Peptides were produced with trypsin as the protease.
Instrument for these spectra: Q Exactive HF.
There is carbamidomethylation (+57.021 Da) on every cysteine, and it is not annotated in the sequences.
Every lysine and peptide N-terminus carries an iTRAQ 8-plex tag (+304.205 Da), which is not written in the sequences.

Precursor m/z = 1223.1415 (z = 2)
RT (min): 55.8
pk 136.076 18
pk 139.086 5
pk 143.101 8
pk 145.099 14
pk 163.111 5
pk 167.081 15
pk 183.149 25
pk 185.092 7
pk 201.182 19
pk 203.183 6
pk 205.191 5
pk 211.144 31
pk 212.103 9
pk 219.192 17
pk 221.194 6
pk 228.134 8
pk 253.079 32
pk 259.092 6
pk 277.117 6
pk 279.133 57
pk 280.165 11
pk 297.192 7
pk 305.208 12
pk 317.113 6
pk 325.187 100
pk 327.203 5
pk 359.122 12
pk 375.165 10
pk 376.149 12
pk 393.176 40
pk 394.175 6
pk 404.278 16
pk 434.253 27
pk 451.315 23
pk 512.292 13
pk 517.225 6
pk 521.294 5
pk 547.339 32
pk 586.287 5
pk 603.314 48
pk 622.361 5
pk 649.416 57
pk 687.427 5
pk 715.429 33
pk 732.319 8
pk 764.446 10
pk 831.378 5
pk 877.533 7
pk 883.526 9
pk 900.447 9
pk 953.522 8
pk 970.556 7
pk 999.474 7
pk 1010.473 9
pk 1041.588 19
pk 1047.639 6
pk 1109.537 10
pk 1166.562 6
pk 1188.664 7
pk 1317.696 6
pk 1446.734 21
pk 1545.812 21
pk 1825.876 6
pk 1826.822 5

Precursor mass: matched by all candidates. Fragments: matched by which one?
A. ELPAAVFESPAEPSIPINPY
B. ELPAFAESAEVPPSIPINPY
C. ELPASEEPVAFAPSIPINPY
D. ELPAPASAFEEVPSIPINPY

Answer: D, ELPAPASAFEEVPSIPINPY.

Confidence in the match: confident, 99%
Fragment matches: imm. Y at 136.076; y2 at 279.133; int(PIN) at 325.187; y3-H2O at 375.165; y3-NH3 at 376.149; y3 at 393.176; b1 at 434.253; b2 at 547.339; y5-NH3 at 586.287; y5 at 603.314; b4 at 715.429; b6 at 883.526; b7 at 970.556; b8 at 1041.588; b9 at 1188.664; b10 at 1317.696; b11 at 1446.734; b12 at 1545.812